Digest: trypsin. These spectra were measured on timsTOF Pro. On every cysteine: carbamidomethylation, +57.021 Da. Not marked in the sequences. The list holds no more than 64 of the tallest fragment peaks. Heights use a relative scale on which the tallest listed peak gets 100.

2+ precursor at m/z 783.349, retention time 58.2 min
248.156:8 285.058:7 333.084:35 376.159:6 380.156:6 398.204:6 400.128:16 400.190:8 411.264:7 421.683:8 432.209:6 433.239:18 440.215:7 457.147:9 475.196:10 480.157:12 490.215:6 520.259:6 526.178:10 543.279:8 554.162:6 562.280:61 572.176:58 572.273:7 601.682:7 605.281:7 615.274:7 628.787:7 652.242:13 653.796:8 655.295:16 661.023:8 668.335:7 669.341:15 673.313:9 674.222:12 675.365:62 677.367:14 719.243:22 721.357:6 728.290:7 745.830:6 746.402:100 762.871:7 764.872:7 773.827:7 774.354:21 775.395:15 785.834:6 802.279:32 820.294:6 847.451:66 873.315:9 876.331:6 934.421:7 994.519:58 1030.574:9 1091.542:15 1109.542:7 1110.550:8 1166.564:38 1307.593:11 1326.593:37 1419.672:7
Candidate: (pyro)-QQCGDFTALEQASK, probability 99%
Share of listed intensity explained: 66% | Bond coverage: 9 of 13 | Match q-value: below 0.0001 | Observed mass: 1564.683 Da
Peak labels: [(433.239, "y4"), (562.280, "y5"), (675.365, "y6"), (746.402, "y7"), (847.451, "y8"), (994.519, "y9"), (1109.542, "y10"), (1166.564, "y11"), (1326.593, "y12"), (400.128, "b3"), (457.147, "b4"), (572.176, "b5"), (719.243, "b6"), (820.294, "b7"), (1091.542, "y10-18"), (655.295, "y12-17(2+)"), (554.162, "b5-18"), (802.279, "b7-18"), (873.315, "b8-18"), (333.084, "CGD internal"), (480.157, "CGDF internal"), (1110.550, "y10 13C")]